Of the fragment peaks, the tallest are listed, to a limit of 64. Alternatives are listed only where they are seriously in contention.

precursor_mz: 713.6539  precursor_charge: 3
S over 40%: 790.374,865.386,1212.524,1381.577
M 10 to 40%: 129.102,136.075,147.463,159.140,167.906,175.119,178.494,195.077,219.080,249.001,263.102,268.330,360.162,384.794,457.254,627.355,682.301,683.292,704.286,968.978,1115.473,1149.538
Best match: DMLAEQPAAPSYGSAAQM[Oxidation]ER
Conf.: 0.90
Modifications: oxidation on M18 | Formula: C88H139N25O33S2 | Theoretical neutral mass: 2137.9409 Da | Error: -0.5 ppm | Matched intensity: 41% | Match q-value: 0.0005 | Source protein: Transcription elongation regulator 1 isoform X1 (LOC113507925, A0A7E5X0I1) | Protein's organism: Trichoplusia ni | Precursor neutral mass: 2137.940 Da | Residues the ladder does not order: D1-L3, A4-E5, Q6-A9, S11-Y12, G13-E19
Assigned peaks: 790.374 = y15^2 | 1212.524 = y11 | 865.386 = y8 | 136.075 = imm Y | 1115.473 = y10 | 175.119 = y1 | 360.162 = b3 | 219.080 = a2

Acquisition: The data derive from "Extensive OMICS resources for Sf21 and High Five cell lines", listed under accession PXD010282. The study's record names Spodoptera frugiperda and Trichoplusia ni. Recorded for this sample: strain: High Five; material: cells; extract: tryptic peptides, high pH reversed-phase prefractionated; method: MaxQuant Andromeda peak list, HCD FTMS. Peptides were generated by digestion with trypsin. Fragment m/z values are singly charged equivalents where a charge could be assigned, and as recorded otherwise.